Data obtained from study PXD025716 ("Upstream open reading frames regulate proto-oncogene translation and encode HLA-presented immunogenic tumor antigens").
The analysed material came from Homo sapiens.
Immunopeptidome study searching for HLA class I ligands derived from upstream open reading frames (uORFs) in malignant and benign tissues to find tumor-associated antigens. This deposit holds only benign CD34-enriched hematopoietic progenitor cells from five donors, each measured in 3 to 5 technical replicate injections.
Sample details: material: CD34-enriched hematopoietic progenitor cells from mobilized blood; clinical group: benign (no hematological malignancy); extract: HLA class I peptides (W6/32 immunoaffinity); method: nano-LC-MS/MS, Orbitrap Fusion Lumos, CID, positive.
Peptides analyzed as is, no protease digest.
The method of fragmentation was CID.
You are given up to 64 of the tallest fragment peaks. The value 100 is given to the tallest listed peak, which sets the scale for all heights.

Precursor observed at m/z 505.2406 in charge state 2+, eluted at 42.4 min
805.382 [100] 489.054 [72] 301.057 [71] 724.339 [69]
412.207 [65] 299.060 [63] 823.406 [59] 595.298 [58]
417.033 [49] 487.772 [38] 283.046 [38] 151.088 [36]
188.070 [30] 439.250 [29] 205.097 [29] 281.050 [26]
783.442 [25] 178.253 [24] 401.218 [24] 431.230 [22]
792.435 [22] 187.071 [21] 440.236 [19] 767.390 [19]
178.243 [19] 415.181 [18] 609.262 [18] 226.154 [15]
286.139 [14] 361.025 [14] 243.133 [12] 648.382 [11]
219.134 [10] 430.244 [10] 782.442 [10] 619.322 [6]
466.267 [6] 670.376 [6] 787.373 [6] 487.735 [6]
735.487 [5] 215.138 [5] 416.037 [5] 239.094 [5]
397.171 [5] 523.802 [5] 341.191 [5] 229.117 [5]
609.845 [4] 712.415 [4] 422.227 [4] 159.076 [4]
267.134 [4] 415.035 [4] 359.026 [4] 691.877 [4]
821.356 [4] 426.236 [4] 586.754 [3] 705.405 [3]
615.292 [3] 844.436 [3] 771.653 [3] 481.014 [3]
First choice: GEVEGHPVW
Est. probability: 0.99
Other candidates: none in contention
Theoretical neutral mass: 1008.4665 Da
Matched intensity: 38%
Backbone bonds with an ion: 5 of 8
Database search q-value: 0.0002
Source protein: Nuclear pore complex protein Nup93 (NUP93, Q8N1F7)
Location: 311-319
Residues whose order the peaks leave open: G1-E2, G5-H6, P7-V8
Ions assigned: b8 = 805.382; y6 = 724.339; y7^2 = 412.207; y7 = 823.406; y5 = 595.298; y1 = 205.097; y3 = 401.218; b2 = 187.071; b4 = 415.181; b6 = 609.262; b3 = 286.139; b8-H2O = 787.373; b4-H2O = 397.171; a2 = 159.076
Another precursor seems to contribute: SPRPPLGSSL/2 at m/z 505.78, with y2 = 219.134; b3 = 341.191; b6 = 648.382; y7 = 670.376; b7 = 705.405; b8 = 792.435